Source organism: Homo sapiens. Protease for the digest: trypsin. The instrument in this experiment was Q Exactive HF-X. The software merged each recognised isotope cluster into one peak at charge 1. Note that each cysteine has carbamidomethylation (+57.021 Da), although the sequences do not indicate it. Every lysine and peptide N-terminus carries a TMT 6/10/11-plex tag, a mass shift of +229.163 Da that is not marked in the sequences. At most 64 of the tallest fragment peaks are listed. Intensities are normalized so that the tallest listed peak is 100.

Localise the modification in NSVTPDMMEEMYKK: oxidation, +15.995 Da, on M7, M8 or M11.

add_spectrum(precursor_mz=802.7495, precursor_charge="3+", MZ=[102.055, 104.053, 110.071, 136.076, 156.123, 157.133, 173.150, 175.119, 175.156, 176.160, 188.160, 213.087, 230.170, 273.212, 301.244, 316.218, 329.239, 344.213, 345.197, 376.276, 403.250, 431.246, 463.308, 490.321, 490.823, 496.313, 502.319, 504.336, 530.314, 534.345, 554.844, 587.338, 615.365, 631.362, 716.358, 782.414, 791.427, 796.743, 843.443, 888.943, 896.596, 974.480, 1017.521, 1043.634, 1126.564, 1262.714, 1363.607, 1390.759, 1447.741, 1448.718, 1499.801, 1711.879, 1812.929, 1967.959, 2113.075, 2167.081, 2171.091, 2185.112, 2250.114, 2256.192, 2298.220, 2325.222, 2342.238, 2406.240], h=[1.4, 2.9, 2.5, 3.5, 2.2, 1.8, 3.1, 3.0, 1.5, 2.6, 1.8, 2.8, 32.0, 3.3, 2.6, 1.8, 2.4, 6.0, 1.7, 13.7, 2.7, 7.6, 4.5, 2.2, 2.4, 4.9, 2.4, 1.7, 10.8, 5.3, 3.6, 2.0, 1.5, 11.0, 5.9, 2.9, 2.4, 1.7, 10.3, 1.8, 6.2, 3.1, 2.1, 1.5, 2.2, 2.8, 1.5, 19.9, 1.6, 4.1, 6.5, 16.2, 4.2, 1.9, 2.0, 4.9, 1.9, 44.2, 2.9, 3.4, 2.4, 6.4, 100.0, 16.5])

The residue carrying it is M11: NSVTPDMMEEM[Oxidation]YKK. Agreement with y4 at 1043.634 and b10 at 1363.607 is found for M11 but not for M8. b7 at 974.480, y4 at 1043.634 and b10 at 1363.607 can be matched with the modification on M11, but not with it on M7.

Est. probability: 0.98
Fragment ions: 102.055 is imm. E, 104.053 is imm. M, 136.076 is imm. Y, 230.170 is tag ion, 316.218 is a1, 344.213 is b1, 376.276 is y1, 403.250 is a2, 431.246 is b2, 502.319 is a3, 530.314 is b3, 631.362 is b4, 796.743 is parent-H2O+++, 843.443 is b6, 896.596 is y3, 974.480 is b7, 1043.634 is y4, 1363.607 is b10, 1499.801 is y8-CH4SO, 1711.879 is y10-CH4SO, 1812.929 is y11-CH4SO, 2406.240 is parent